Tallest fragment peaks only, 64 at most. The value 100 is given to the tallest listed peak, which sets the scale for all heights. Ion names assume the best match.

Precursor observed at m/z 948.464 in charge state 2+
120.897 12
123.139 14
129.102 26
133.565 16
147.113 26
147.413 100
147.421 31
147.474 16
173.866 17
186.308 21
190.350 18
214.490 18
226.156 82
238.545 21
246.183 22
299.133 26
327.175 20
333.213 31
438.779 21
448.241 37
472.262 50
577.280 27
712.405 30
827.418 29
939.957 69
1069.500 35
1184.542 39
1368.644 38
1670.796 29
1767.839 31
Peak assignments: 129.102 is y(1)-H2O, 147.113 is y(1), 226.156 is b(2), 246.183 is y(2), 299.133 is internal-PSN, 333.213 is y(3), 448.241 is y(4), 577.280 is y(5), 712.405 is b(7), 827.418 is b(8), 939.957 is precursor-NH3²⁺, 1069.500 is y(9), 1184.542 is y(10), 1368.644 is y(12), 1670.796 is y(15), 1767.839 is y(16)
Leading candidate: KPSNTAIDYSEIEDSVK
Certainty: confident
Other contenders: -
Theoretical neutral mass: 1894.9160 Da | Matched intensity: 61% | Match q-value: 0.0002 | Precursor neutral mass: 1894.913 Da

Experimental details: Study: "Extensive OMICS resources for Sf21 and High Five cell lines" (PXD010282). Species in the dataset: Spodoptera frugiperda and Trichoplusia ni. Conditions of this sample: strain: High Five; material: cells; extract: tryptic peptides, high pH reversed-phase prefractionated; method: MaxQuant Andromeda peak list, HCD FTMS. Digestion: trypsin. Charge deconvolution was applied to those fragments whose charge was readable.